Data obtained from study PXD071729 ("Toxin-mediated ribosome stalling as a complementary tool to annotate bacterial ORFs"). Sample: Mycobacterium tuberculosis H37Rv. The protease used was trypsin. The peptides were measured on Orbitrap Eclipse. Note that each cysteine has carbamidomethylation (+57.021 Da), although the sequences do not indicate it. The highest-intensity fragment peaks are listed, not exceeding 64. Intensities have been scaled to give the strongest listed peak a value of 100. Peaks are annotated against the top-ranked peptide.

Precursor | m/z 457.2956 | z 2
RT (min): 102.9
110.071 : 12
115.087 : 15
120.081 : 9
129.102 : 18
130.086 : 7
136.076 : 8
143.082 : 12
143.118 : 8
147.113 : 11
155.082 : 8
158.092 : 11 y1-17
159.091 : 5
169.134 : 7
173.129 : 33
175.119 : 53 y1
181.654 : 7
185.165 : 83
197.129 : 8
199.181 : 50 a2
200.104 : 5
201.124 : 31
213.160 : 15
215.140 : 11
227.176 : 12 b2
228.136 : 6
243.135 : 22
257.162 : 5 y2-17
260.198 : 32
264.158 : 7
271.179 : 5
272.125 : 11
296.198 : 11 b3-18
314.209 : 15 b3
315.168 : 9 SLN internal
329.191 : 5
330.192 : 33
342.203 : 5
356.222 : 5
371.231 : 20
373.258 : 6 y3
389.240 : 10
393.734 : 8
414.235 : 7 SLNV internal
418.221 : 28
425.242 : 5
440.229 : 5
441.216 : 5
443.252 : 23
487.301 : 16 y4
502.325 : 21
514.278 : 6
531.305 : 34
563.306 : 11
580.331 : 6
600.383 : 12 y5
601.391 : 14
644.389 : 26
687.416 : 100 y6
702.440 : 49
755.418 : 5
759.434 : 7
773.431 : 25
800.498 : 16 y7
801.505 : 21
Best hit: LLSLNVVR
Conf.: 99%
Runners-up: n/a
Modified residues: none
Formula: C41H76N12O11
Monoisotopic mass: 912.5757 Da
Share of listed intensity explained: 29%
Backbone bonds with an ion: 6 of 7
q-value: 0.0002
Source protein: DNA gyrase subunit A (gyrA, P9WG47)
Residues: 711-718
Organism: Mycobacterium tuberculosis
Order taken from the database: none
Likely interfering peptide: LVTVIELK [z=2] - 147.113 is y1, 213.160 is b2, 260.198 is y2, 389.240 is y3, 502.325 is y4, 601.391 is y5, 702.440 is y6, 801.505 is y7